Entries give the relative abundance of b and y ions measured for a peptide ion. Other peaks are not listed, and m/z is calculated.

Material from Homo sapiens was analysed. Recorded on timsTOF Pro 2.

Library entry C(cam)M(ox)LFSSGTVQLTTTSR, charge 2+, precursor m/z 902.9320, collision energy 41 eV
308.073 / 1.000 [b2]
363.199 / 0.655 [y3]
421.157 / 0.430 [b3]
464.246 / 0.337 [y4]
565.294 / 0.946 [y5]
568.226 / 0.349 [b4]
655.258 / 0.329 [b5]
678.378 / 0.194 [y6]
742.290 / 0.706 [b6]
806.437 / 0.527 [y7]
905.505 / 0.450 [y8]
999.427 / 0.353 [b9]
1006.553 / 0.395 [y9]
1063.574 / 0.302 [y10]
1237.638 / 0.221 [y12]
1497.791 / 0.202 [y14]

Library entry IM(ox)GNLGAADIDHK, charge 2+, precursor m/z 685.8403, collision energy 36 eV
261.127 / 1.000 [b2]
284.172 / 0.169 [y2]
432.191 / 0.873 [b4]
512.283 / 0.714 [y4]
545.275 / 0.672 [b5]
627.310 / 0.751 [y5]
698.347 / 0.481 [y6]
744.371 / 0.629 [b8]
769.384 / 0.550 [y7]
826.405 / 0.598 [y8]
939.489 / 0.889 [y9]
1053.532 / 0.386 [y10]
1110.554 / 0.418 [y11]

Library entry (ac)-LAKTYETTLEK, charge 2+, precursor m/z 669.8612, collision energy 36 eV
276.155 / 0.815 [y2]
355.234 / 0.602 [b3]
389.239 / 0.495 [y3]
456.282 / 0.949 [b4]
490.287 / 0.130 [y4]
591.335 / 0.597 [y5]
619.345 / 0.667 [b5]
720.377 / 0.435 [y6]
748.388 / 0.551 [b6]
883.441 / 1.000 [y7]
984.488 / 0.731 [y8]

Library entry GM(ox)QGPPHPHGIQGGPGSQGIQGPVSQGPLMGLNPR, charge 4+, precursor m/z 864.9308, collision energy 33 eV
344.184 / 0.961 [y6(2+)]
386.215 / 0.688 [y3]
390.144 / 0.427 [b4]
449.252 / 0.658 [y8(2+)]
477.763 / 0.517 [y9(2+)]
499.299 / 0.748 [y4]
541.792 / 0.521 [y10(2+)]
556.320 / 1.000 [y5]
585.308 / 0.799 [y11(2+)]
627.296 / 0.744 [b12(2+)]
683.369 / 0.444 [y13(2+)]
684.317 / 0.556 [b14(2+)]
687.361 / 0.547 [y6]
711.880 / 0.432 [y14(2+)]
775.909 / 0.607 [y15(2+)]
800.445 / 0.603 [y7]
868.900 / 0.154 [b18(2+)]
897.410 / 0.359 [b19(2+)]
897.497 / 0.273 [y8]
953.953 / 0.581 [b20(2+)]
954.519 / 0.949 [y9]
955.420 / 0.278 [b9]
1017.982 / 0.517 [b21(2+)]
1046.493 / 0.594 [b22(2+)]
1082.578 / 0.449 [y10]
1144.553 / 0.474 [b24(2+)]
1169.609 / 0.829 [y11]
1188.069 / 0.474 [b25(2+)]
1253.584 / 0.701 [b12]
1268.678 / 0.718 [y12]
1280.609 / 0.419 [b27(2+)]
1310.606 / 0.244 [b13]
1365.731 / 0.265 [y13]
1422.752 / 0.389 [y14]

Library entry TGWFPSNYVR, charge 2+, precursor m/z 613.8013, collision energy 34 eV
345.156 / 0.410 [b3]
492.224 / 0.342 [b4]
551.294 / 0.133 [y4]
638.326 / 0.202 [y5]
735.378 / 1.000 [y6]
882.447 / 0.242 [y7]
953.415 / 0.105 [b8]
1068.526 / 0.126 [y8]
1125.548 / 0.112 [y9]

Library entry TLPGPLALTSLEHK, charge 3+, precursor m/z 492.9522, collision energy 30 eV
413.214 / 0.303 [y3]
526.298 / 0.425 [y4]
583.332 / 0.326 [y11(2+)]
613.330 / 0.334 [y5]
631.859 / 1.000 [y12(2+)]
714.378 / 0.360 [y6]
827.462 / 0.736 [y7]
864.519 / 0.179 [b9]
898.499 / 0.158 [y8]
1108.636 / 0.272 [y10]
1165.658 / 0.207 [y11]

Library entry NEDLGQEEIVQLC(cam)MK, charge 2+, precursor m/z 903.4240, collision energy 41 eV
244.093 / 1.000 [b2]
359.120 / 0.925 [b3]
438.184 / 0.488 [y3]
472.204 / 0.592 [b4]
529.225 / 0.886 [b5]
551.268 / 0.587 [y4]
657.284 / 0.721 [b6]
679.327 / 0.597 [y5]
778.395 / 0.851 [y6]
786.326 / 0.597 [b7]
891.479 / 0.707 [y7]
915.369 / 0.622 [b8]
1020.522 / 0.388 [y8]
1028.453 / 0.796 [b9]
1127.521 / 0.144 [b10]
1149.564 / 0.249 [y9]
1277.623 / 0.433 [y10]
1334.644 / 0.433 [y11]

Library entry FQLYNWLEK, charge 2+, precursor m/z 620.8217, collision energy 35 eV
276.134 / 1.000 [b2]
276.155 / 0.836 [y2]
389.218 / 0.953 [b3]
389.239 / 0.877 [y3]
575.319 / 0.526 [y4]
689.362 / 0.947 [y5]
852.404 / 0.836 [b6]
852.425 / 0.754 [y6]
965.488 / 0.392 [b7]
965.509 / 0.725 [y7]
1093.568 / 0.158 [y8]

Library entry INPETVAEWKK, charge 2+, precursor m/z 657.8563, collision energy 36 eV
228.134 / 0.358 [b2]
275.208 / 0.364 [y2]
325.187 / 0.350 [b3]
461.287 / 0.246 [y3]
590.330 / 1.000 [y4]
654.346 / 0.300 [b6]
661.367 / 0.604 [y5]
725.383 / 0.099 [b7]
760.435 / 0.636 [y6]
861.483 / 0.578 [y7]
990.525 / 0.163 [y8]
1040.505 / 0.230 [b9]
1087.578 / 0.380 [y9]
1168.600 / 0.187 [b10]

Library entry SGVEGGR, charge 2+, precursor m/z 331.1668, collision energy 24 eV
244.129 / 0.294 [b3]
289.162 / 0.190 [y3]
373.172 / 0.171 [b4]
418.204 / 1.000 [y4]
487.215 / 0.144 [b6]
517.273 / 0.154 [y5]

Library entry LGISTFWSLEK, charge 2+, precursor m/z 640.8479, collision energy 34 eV
284.197 / 0.177 [b3]
476.271 / 1.000 [y4]
662.351 / 0.724 [y5]
809.419 / 0.681 [y6]
910.467 / 0.596 [y7]
997.499 / 0.964 [y8]
1110.583 / 0.411 [y9]
1167.604 / 0.858 [y10]

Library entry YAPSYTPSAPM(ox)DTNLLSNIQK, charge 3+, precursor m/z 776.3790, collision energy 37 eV
275.171 / 0.417 [y2]
388.255 / 0.354 [y3]
502.298 / 0.524 [y4]
515.798 / 0.498 [y9(2+)]
573.312 / 0.495 [y10(2+)]
582.256 / 0.482 [b5]
589.330 / 0.452 [y5]
646.829 / 0.581 [y11(2+)]
683.304 / 0.610 [b6]
695.356 / 0.974 [y12(2+)]
702.414 / 0.367 [y6]
730.874 / 0.400 [y13(2+)]
774.390 / 0.531 [y14(2+)]
815.499 / 0.371 [y7]
822.917 / 1.000 [y15(2+)]
867.388 / 0.410 [b8]
873.441 / 0.485 [y16(2+)]
929.541 / 0.174 [y8]
938.425 / 0.272 [b9]
1030.589 / 0.285 [y9]
1047.015 / 0.371 [y19(2+)]
1145.616 / 0.246 [y10]
1297.541 / 0.302 [b12]